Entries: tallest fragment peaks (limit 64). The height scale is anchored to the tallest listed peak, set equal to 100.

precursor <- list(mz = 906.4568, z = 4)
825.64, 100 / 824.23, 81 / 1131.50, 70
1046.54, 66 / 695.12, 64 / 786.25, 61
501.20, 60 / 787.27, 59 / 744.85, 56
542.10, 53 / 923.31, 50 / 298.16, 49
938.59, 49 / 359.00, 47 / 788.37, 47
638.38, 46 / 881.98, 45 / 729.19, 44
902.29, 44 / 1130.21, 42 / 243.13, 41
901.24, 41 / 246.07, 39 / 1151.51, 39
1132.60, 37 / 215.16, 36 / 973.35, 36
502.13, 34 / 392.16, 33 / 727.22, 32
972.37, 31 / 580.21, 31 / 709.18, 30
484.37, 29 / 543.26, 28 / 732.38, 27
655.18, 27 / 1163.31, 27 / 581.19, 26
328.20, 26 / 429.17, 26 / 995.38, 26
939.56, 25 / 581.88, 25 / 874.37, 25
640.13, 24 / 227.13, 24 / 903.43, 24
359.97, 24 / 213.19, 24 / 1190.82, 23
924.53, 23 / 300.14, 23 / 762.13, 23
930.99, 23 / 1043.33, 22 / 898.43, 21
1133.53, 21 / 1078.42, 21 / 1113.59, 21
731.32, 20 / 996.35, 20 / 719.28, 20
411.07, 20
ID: IELGEETNDELYDLLLLADPSKDIVDEYLER (high, 99%)
Calculated mass: 3621.7825 Da
Error: +4.3 ppm
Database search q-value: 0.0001
Protein match: Uncharacterized N-acetyltransferase YvbK (yvbK, O32248)
Location: 8-38
Marked peaks:
825.64, 100 "none" / 824.23, 81 "y6" / 1131.50, 70 "none"
1046.54, 66 "none" / 695.12, 64 "none" / 786.25, 61 "none"
501.20, 60 "none" / 787.27, 59 "none" / 744.85, 56 "none"
542.10, 53 "b5" / 923.31, 50 "y7" / 298.16, 49 "none"
938.59, 49 "y16^2+" / 359.00, 47 "none" / 788.37, 47 "none"
638.38, 46 "none" / 881.98, 45 "y15^2+" / 729.19, 44 "none"
902.29, 44 "none" / 1130.21, 42 "b10" / 243.13, 41 "b2"
901.24, 41 "none" / 246.07, 39 "none" / 1151.51, 39 "y9"
1132.60, 37 "none" / 215.16, 36 "a2" / 973.35, 36 "none"
502.13, 34 "none" / 392.16, 33 "none" / 727.22, 32 "none"
972.37, 31 "none" / 580.21, 31 "y4" / 709.18, 30 "y5"
484.37, 29 "none" / 543.26, 28 "none" / 732.38, 27 "y12^2+"
655.18, 27 "none" / 1163.31, 27 "none" / 581.19, 26 "none"
328.20, 26 "a3" / 429.17, 26 "none" / 995.38, 26 "y17^2+"
939.56, 25 "none" / 581.88, 25 "none" / 874.37, 25 "b15^2+"
640.13, 24 "y10^2+" / 227.13, 24 "none" / 903.43, 24 "none"
359.97, 24 "none" / 213.19, 24 "none" / 1190.82, 23 "y20^2+"
924.53, 23 "none" / 300.14, 23 "none" / 762.13, 23 "none"
930.99, 23 "b16^2+" / 1043.33, 22 "none" / 898.43, 21 "none"
1133.53, 21 "none" / 1078.42, 21 "none" / 1113.59, 21 "none"
731.32, 20 "none" / 996.35, 20 "none" / 719.28, 20 "none"
411.07, 20 "none"

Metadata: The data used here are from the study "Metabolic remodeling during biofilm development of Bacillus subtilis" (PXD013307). organism=Bacillus subtilis subsp. subtilis NCIB 3610 = ATCC 6051 = DSM 10. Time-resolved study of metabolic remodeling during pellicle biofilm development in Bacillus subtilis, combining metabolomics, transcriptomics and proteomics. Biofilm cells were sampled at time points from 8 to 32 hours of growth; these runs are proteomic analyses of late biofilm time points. The sample: strain: NCIB 3610; material: pellicle biofilm cells; time: 32 h. Protease used: trypsin. MS2 fragmentation method: HCD. Low-resolution MS/MS; allow 0.5 m/z on fragment masses.